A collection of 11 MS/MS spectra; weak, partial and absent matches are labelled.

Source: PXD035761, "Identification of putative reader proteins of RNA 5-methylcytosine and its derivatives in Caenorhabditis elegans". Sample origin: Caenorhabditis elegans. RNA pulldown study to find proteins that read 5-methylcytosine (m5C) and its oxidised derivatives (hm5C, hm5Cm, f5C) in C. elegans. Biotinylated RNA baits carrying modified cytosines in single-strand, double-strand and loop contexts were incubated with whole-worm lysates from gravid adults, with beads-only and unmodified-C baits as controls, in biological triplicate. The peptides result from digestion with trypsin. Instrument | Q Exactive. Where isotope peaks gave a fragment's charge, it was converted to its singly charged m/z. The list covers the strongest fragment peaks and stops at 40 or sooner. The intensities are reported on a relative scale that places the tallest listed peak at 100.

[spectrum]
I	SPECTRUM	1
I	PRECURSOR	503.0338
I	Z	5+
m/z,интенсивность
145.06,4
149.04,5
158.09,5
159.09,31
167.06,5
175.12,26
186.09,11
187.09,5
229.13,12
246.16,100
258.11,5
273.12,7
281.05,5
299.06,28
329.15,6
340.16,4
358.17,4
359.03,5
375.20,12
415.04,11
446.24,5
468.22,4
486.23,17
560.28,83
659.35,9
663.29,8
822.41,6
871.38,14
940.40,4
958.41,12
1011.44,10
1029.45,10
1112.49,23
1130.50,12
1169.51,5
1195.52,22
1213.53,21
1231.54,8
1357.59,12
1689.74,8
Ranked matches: {"N[Deamidated]NYRNAHSATTWSGQYVGGAEAR": "75%", "NNYRN[Deamidated]AHSATTWSGQYVGGAEAR": "10%", "NN[Deamidated]YRNAHSATTWSGQYVGGAEAR": "5%", "NNYR[Deamidated]NAHSATTWSGQYVGGAEAR": "5%"}
These differ only in where the modification sits.
Explained peaks (first sequence): int SG 145.06, y1-NH3 158.09, immonium W 159.09, y1 175.12, int NA 186.09, y2-NH3 229.13, y2 246.16, int GAE 258.11, int SGQ 273.12, int GAEA 329.15, y3-NH3 358.17, y3 375.20, y4 446.24, y5-NH3 486.23, y6 560.28, y7 659.35, b5 663.29, y8 822.41, b7 871.38, b8-H2O 940.40, b8 958.41, b9-H2O 1011.44, b9 1029.45, b10-H2O 1112.49, b10 1130.50, b11-H2O 1213.53, b11 1231.54, b15 1689.74

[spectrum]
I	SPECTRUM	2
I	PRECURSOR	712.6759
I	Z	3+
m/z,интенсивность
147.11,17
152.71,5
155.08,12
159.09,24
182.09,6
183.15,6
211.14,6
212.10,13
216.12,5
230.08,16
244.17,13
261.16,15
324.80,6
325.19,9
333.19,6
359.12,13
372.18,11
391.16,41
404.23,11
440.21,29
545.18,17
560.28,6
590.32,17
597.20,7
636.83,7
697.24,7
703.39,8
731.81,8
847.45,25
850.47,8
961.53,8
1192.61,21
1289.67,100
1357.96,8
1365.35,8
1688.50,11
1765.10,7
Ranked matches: {"NDEADSTIPGGLDFLTVENK via the M+1 peak": "99%"}
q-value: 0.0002
Explained peaks: y1 147.11, int PG 155.08, int IP-CO 183.15, int IP 211.14, int PGG 212.10, b2 230.08, y2 261.16, int IPGG 325.19, b3 359.12, y3-H2O 372.18, int PGGLD 440.21, b5 545.18, y5 590.32, y12-NH3(2+) 636.83, y6 703.39, y7 850.47, y11 1192.61, y12 1289.67

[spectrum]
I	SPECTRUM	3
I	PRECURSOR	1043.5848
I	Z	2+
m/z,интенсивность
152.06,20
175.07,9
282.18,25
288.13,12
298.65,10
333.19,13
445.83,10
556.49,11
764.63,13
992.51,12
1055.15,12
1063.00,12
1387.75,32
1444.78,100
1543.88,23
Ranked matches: {"VTVLEVGPAIEPTQLVYTR via the M+1 peak": "60%"}
Explained peaks: b3-H2O 282.18, y12 1387.75, y13 1444.78, y14 1543.88

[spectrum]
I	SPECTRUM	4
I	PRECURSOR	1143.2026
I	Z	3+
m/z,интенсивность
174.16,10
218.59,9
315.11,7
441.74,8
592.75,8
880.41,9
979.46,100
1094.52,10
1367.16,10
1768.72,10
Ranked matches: {"YDTPGC[Carbamidomethyl]PTLPHHLIALC[Carbamidomethyl]DISADPGGSVEFMR via the M+1 peak": "60%"}
Explained peaks: int PGC[Carbamidomethyl] 315.11, y9 979.46, y20(2+) 1094.52, y25(2+) 1367.16

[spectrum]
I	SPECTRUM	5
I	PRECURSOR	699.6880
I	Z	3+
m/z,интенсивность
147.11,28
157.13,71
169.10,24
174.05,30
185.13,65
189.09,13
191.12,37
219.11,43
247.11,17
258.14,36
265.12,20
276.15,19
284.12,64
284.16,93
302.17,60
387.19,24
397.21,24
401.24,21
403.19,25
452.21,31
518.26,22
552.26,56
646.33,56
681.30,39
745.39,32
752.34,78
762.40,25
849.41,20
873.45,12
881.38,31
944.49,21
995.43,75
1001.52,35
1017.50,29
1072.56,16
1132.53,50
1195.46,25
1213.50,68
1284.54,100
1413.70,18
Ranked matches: {"STIVPADPAIDGSQVQNTQR": "99%"}
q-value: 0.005
Explained peaks: b2 189.09, int PAD 284.12, b3-H2O 284.16, b3 302.17, int DPAI 397.21, b4 401.24, int PADPA 452.21, y4 518.26, y5 646.33, y6 745.39, y7 873.45, y9 1017.50, y10 1132.53, y13 1413.70

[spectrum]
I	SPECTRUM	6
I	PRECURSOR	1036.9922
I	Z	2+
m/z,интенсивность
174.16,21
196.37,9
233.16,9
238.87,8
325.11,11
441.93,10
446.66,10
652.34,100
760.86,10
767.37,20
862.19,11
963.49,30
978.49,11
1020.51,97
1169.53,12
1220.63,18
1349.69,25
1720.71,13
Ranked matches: {"TTADSTFESLGPVN[Deamidated]GYLSGR": "90%"}
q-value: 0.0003
Explained peaks: y6 652.34, y7 767.37, y9 963.49, y10 1020.51, y12 1220.63, y13 1349.69

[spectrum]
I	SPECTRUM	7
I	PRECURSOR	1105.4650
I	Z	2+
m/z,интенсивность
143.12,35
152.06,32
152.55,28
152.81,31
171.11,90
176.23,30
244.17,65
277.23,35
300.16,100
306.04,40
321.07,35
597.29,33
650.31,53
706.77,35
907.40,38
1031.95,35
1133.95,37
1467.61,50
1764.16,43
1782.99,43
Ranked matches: {"AVEVNNDSDDNEEQYENPK via the M+1 peak": "90%"}
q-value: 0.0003
Explained peaks: a2 143.12, b2 171.11, y2 244.17, b3 300.16, y5 650.31

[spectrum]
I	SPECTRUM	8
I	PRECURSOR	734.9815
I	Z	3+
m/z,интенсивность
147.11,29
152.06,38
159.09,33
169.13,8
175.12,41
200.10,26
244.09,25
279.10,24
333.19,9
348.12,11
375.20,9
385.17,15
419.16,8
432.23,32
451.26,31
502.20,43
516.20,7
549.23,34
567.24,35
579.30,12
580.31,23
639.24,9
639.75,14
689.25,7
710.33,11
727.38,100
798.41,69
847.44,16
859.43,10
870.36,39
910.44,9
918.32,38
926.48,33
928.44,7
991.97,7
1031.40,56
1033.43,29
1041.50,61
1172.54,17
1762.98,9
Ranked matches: {"YGNHGC[Carbamidomethyl]N[Deamidated]GGLMDQAFEYIR": "90%"}
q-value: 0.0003
Explained peaks: y1 175.12, int QA 200.10, int DQ 244.09, y3 451.26, b10(2+) 516.20, y4 580.31, b12(2+) 639.24, b6 689.25, y5 727.38, y6 798.41, b9 918.32, y7 926.48, b10 1031.40, y8 1041.50, y9 1172.54

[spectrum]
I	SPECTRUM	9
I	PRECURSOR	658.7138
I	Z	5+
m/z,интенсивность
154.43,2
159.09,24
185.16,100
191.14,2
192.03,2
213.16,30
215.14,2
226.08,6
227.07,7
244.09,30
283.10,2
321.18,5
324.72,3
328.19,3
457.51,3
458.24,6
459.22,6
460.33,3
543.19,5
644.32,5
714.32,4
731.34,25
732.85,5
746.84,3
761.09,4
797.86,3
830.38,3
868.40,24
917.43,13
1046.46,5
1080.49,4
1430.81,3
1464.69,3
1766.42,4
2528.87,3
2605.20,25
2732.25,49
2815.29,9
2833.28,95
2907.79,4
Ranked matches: {"LVDQTESEADRAQPFHGTFLEWSWHSSK via the M+1 peak": "90%"}
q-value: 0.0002
Explained peaks: immonium W 159.09, a2 185.16, b2 213.16, int DQ 244.09, y3 321.18, b3 328.19, y4 458.24, y7(2+) 459.22, y5 644.32, y6-NH3 714.32, y6 731.34, y12(2+) 732.85, y22(3+) 868.40, y7 917.43, y8 1046.46, y12 1464.69, y23 2732.25, y24-H2O 2815.29, y24 2833.28

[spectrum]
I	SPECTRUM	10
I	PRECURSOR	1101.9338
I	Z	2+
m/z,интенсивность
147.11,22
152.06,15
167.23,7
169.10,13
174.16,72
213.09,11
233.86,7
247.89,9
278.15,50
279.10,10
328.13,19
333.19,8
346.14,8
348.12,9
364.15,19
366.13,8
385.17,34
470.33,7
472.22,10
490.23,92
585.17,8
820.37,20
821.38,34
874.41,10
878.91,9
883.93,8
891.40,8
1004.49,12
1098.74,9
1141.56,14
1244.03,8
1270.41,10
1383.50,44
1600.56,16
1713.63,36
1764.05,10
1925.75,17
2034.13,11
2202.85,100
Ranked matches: {"C[Pyro-carbamidomethyl]DYYC[Carbamidomethyl]DTTHAIC[Carbamidomethyl]GLPDMK": "70%"}
Explained peaks: y1 147.11, int PD 213.09, y2 278.15, int DY 279.10, y4-H2O 472.22, y4 490.23, b4 585.17, y7 820.37, y9 1004.49, y10 1141.56, b10 1270.41, b11 1383.50, b13 1600.56, b14 1713.63, p 2202.85

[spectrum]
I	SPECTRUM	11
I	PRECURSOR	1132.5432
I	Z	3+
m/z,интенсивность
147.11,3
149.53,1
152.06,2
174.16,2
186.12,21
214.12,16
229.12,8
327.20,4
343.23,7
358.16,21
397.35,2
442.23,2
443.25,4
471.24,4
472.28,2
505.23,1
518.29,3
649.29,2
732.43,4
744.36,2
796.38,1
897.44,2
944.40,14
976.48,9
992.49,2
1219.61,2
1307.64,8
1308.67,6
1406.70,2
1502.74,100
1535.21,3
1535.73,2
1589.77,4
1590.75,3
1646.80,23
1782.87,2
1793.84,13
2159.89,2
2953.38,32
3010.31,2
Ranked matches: {"NVLDPDSESRYPQITGESVSMLSQMASEPVK via the M+1 peak": "90%"}
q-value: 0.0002
Explained peaks: y1 147.11, a2 186.12, b2 214.12, b3 327.20, y3 343.23, b4 442.23, y4 472.28, y7-NH3 744.36, y9 976.48, y22(2+) 1219.61, y12 1307.64, y13 1406.70, y27 2953.38